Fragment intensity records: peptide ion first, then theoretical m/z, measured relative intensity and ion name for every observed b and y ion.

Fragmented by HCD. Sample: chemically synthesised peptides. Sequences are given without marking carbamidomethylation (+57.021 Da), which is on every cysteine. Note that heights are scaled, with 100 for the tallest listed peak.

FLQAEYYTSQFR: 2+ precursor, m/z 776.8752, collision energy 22
175.1190|8.6 = y1+
261.1598|29.9 = b2+
322.1874|22.1 = y2+
389.2183|63.6 = b3+
450.2459|12.2 = y3+
460.2554|34.1 = b4+
482.7298|1.4 = y7++
537.2780|38.2 = y4+
589.2980|45.7 = b5+
638.3256|63.7 = y5+
646.7990|98.2 = y10++
703.3409|12.0 = y11++
752.3614|34.1 = b6+
801.3890|78.8 = y6+
915.4247|17.1 = b7+
964.4523|100.0 = y7+
1016.4724|11.5 = b8+
1093.4949|65.5 = y8+
1103.5044|4.8 = b9+
1164.5320|85.9 = y9+
1231.5630|5.3 = b10+
1292.5906|31.3 = y10+
1378.6313|3.8 = b11+

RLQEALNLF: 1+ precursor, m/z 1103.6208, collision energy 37
166.0863|17.8 = y1+
270.1924|32.7 = b2+
398.2510|21.4 = b3+
527.2936|100.0 = b4+
598.3307|38.1 = b5+
711.4148|31.5 = b6+
825.4577|70.2 = b7+

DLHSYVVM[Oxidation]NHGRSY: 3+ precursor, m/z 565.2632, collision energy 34
182.0812|8.3 = y1+
229.1183|5.2 = b2+
269.1132|7.2 = y2+
310.1510|36.8 = y5++
366.1772|71.7 = b3+
367.1725|21.4 = y6++
425.2143|15.5 = y3+
440.6902|16.1 = y7++
453.2092|22.6 = b4+
481.2260|3.4 = b8++
482.2358|100.0 = y4+
490.2244|26.0 = y8++
538.2475|11.2 = b9++
539.7585|22.0 = y9++
616.2725|23.7 = b5+
619.2947|50.0 = y5+
621.2902|16.7 = y10++
664.8062|40.2 = y11++
715.3409|40.4 = b6+
733.3357|64.4 = y12++
733.3376|64.4 = y6+
814.4094|10.5 = b7+
880.3730|19.1 = y7+
961.4448|2.1 = b8+
979.4414|16.1 = y8+
1075.4877|1.3 = b9+
1078.5099|4.2 = y9+
1241.5731|1.5 = y10+
1328.6052|1.4 = y11+

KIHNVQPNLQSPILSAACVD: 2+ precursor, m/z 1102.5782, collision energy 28
233.1132|10.0 = y2+
242.1863|2.1 = b2+
379.2452|18.2 = b3+
393.1439|42.5 = y3+
464.1810|11.2 = y4+
493.2881|6.1 = b4+
535.2181|6.4 = y5+
586.8304|7.6 = b10++
592.3566|39.1 = b5+
622.2501|19.2 = y6+
630.3464|24.7 = b11++
678.8727|20.3 = b12++
720.4152|100.0 = b6+
791.9568|48.3 = b14++
817.4679|3.9 = b7+
835.4728|40.1 = b15++
870.9914|33.3 = b16++
906.5099|53.6 = b17++
931.5108|21.8 = b8+
945.4710|30.1 = y9+
986.5253|39.2 = b18++
1032.5031|14.3 = y10+
1036.0594|17.5 = b19++
1044.5948|27.4 = b9+
1172.6534|60.8 = b10+
1259.6855|56.4 = b11+
1356.7383|4.9 = b12+
1469.8223|34.9 = b13+
1484.7413|20.8 = y14+
1582.9064|37.9 = b14+
1669.9385|8.1 = b15+
1740.9756|11.2 = b16+
1812.0127|13.6 = b17+

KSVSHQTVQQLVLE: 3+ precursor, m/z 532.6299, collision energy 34
148.0604|100.0 = y1+
216.1343|1.6 = b2+
261.1445|60.2 = y2+
270.1505|0.7 = b5++
315.2027|1.8 = b3+
334.1797|0.9 = b6++
360.2129|0.9 = y3+
384.7036|2.2 = b7++
402.2347|0.7 = b4+
434.2378|6.5 = b8++
498.2671|27.3 = b9++
539.2936|3.2 = b5+
562.2964|85.6 = b10++
618.8384|40.7 = b11++
667.3522|3.0 = b6+
668.3726|15.5 = b12++
734.3937|1.0 = y13++
768.3999|2.9 = b7+
867.4683|5.4 = b8+
995.5269|5.1 = b9+
1123.5854|2.4 = b10+

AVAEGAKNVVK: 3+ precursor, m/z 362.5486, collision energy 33
147.1128|100.0 = y1+
171.1128|27.8 = b2+
173.1284|17.4 = y3++
246.1812|16.8 = y2+
358.2267|21.0 = y7++
420.7323|29.5 = b9++
458.2665|19.9 = y9++
459.2926|9.7 = y4+
470.2665|23.7 = b10++
587.3875|9.3 = y5+
715.4461|30.1 = y7+
844.4887|9.4 = y8+

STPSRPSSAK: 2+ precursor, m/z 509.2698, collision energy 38
147.1128|20.7 = y1+
189.0870|17.1 = b2+
218.1499|6.0 = y2+
305.1819|2.0 = y3+
415.2299|58.2 = y8++
465.7538|6.6 = y9++
489.2667|9.5 = y5+
732.3999|13.2 = y7+
800.3897|2.7 = b8+
829.4526|100.0 = y8+
871.4268|4.2 = b9+

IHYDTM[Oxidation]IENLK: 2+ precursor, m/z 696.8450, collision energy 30
147.1128|23.0 = y1+
251.1503|100.0 = b2+
260.1969|4.4 = y2+
374.2398|13.7 = y3+
414.2136|20.4 = b3+
503.2824|5.9 = y4+
529.2405|3.9 = b4+
616.3665|3.1 = y5+
640.3030|71.1 = y10++
864.4495|12.8 = y7+
979.4765|28.6 = y8+
1019.4503|3.9 = b8+
1133.4932|4.1 = b9+
1142.5398|65.7 = y9+

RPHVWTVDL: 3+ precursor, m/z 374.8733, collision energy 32
132.1019|100.0 = y1+
247.1288|33.4 = y2+
254.1611|54.8 = b2+
338.6875|36.3 = b5++
389.2114|43.5 = b6++
391.2201|62.8 = b3+
490.2885|93.1 = b4+
676.3678|43.3 = b5+
777.4155|26.3 = b6+